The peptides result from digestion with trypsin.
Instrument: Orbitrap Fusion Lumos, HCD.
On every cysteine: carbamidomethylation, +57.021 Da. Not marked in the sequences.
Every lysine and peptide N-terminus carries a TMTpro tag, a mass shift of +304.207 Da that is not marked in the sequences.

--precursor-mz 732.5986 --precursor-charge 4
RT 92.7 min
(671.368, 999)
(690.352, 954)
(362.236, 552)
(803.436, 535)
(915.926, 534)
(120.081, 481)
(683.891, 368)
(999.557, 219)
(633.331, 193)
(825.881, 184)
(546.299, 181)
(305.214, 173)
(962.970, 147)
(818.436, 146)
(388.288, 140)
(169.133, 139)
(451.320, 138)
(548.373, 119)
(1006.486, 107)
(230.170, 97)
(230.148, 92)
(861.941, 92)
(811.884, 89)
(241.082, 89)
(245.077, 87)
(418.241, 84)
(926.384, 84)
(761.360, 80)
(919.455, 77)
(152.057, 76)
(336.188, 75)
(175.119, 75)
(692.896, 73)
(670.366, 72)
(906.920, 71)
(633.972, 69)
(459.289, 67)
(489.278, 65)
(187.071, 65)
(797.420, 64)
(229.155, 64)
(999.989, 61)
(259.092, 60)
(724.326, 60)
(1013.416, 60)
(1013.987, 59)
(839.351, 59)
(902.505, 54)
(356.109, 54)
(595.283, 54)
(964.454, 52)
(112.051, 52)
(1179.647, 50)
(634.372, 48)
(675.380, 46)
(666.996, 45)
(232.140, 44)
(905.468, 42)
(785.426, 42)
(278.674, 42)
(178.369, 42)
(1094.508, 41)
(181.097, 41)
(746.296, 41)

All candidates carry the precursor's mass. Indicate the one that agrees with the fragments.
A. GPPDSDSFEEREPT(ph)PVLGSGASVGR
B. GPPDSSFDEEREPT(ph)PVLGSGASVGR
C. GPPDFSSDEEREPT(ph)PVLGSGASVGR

Candidate C: GPPDFSSDEEREPT(ph)PVLGSGASVGR. Matched b and y ion counts: 15 for A, 15 for B and 17 for C.

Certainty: near certain, 99%
Fragment assignments:
671.368: b(4)
690.352: y(8)
362.236: b(1)
803.436: y(9)
915.926: b(14)-H3PO4^2
120.081: Imm-F
999.557: y(11)
633.331: y(7)
825.881: b(12)^2
546.299: y(6)
305.214: tag ion
962.970: y(19)-H3PO4^2
818.436: b(5)
1006.486: y(20)-H3PO4^2
861.941: y(17)-H3PO4^2
241.082: int EE-H2O
245.077: int DE
418.241: y(4)
761.360: b(11)^2
919.455: y(18)-H3PO4^2
175.119: y(1)
459.289: b(2)
489.278: y(5)
797.420: y(16)-H3PO4^2
259.092: int EE
1013.987: b(16)-H3PO4^2
902.505: y(10)
964.454: b(15)-H3PO4^2
1179.647: y(13)-H3PO4
232.140: y(2)
905.468: b(6)
785.426: y(9)-H2O